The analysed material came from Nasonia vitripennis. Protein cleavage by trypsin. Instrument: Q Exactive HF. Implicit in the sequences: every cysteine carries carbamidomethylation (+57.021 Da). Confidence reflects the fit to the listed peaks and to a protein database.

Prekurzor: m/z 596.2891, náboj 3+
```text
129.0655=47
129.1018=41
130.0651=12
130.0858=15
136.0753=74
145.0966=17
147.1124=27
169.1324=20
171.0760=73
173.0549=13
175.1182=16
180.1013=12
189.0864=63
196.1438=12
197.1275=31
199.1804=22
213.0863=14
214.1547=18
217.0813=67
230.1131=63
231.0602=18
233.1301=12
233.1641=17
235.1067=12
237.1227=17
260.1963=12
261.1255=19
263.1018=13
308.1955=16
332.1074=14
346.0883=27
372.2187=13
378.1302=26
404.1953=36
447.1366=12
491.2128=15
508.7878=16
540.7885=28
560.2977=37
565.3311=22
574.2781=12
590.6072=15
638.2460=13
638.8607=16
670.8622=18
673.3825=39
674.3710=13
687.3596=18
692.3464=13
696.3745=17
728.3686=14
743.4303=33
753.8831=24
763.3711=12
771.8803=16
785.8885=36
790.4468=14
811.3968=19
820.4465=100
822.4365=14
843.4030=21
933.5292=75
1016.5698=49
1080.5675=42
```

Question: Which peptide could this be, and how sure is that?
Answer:
- TDDDFLM(ox)IFLRPCK: 0.99

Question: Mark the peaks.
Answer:
ion	m/z
y6	820.4465
y7	933.5292
b2	217.0813
a2	189.0864
y8-CH4SO	1016.5698
y8	1080.5675
y1-H2O	129.1018
y5	673.3825
y4	560.2977
y3	404.1953
y12²⁺	785.8885
y8²⁺	540.7885
y1	147.1124
int(DDD)	346.0883
int(DDF)	378.1302
y13²⁺	843.4030
int(LM(ox))	261.1255
y10²⁺	670.8622
int(DD)	231.0602
y11-CH4SO²⁺	696.3745
y8-CH4SO²⁺	508.7878
y10-CH4SO²⁺	638.8607
int(DDFL)	491.2128
precursor-NH3³⁺	590.6072
y1-NH3	130.0858
b3	332.1074
y11²⁺	728.3686
int(DF)	263.1018
b4	447.1366
int(LM(ox)-CO)	233.1301
int(DF-CO)	235.1067

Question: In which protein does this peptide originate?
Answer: CRAL-TRIO domain-containing protein (A0A7M7QIM4), residues 51 to 64.

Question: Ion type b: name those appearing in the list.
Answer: b2, b3 and b4.

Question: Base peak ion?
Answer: The signal at m/z 820.4465 corresponds to y6, namely the last 6 residues (FLRPCK), charge 1+.